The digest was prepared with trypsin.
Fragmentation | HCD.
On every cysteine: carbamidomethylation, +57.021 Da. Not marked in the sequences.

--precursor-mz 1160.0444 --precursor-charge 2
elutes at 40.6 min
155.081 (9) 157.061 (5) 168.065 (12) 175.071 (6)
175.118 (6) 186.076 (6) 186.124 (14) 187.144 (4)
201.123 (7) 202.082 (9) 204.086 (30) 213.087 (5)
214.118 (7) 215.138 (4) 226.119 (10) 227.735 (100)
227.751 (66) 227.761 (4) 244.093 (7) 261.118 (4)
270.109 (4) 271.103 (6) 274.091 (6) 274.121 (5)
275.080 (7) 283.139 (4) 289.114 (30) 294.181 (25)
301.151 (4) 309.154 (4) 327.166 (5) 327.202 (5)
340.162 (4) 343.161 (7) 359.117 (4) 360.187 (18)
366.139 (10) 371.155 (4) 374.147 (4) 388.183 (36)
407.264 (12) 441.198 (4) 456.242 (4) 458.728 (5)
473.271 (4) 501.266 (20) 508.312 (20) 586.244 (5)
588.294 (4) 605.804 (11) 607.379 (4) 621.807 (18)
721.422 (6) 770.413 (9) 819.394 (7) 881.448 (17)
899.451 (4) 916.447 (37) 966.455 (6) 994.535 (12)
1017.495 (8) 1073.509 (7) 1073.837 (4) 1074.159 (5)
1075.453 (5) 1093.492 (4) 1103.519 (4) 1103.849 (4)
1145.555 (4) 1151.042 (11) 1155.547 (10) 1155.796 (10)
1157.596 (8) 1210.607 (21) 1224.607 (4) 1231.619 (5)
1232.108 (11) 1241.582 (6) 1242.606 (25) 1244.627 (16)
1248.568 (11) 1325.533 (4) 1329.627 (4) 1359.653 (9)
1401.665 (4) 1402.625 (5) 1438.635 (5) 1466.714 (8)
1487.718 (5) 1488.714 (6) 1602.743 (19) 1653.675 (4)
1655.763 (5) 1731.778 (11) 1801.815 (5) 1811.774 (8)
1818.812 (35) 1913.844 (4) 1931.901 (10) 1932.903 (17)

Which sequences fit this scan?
{"SSNVLSEDQDSYLCNVTLFK": "99%"}

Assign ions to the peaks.
157.061  b2-H2O
175.071  b2
261.118  a3
271.103  b3-H2O
283.139  int(SNV-H2O)
289.114  b3
294.181  y2
301.151  int(SNV)
327.202  int(NVL)
359.117  int(DQD)
360.187  a4
371.155  b4-NH3
374.147  int(CNV)
388.183  b4
407.264  y3
473.271  a5
501.266  b5
508.312  y4
588.294  b6
607.379  y5
721.422  y6
881.448  y7
966.455  y16²⁺
994.535  y8
1075.453  b10
1151.042  precursor-H2O²⁺
1157.596  y9
1244.627  y10
1325.533  b12
1359.653  y11
1438.635  b13
1487.718  y12
1488.714  y12 M+1
1602.743  y13
1731.778  y14
1811.774  b16
1818.812  y15
1931.901  y16
1932.903  y16 M+1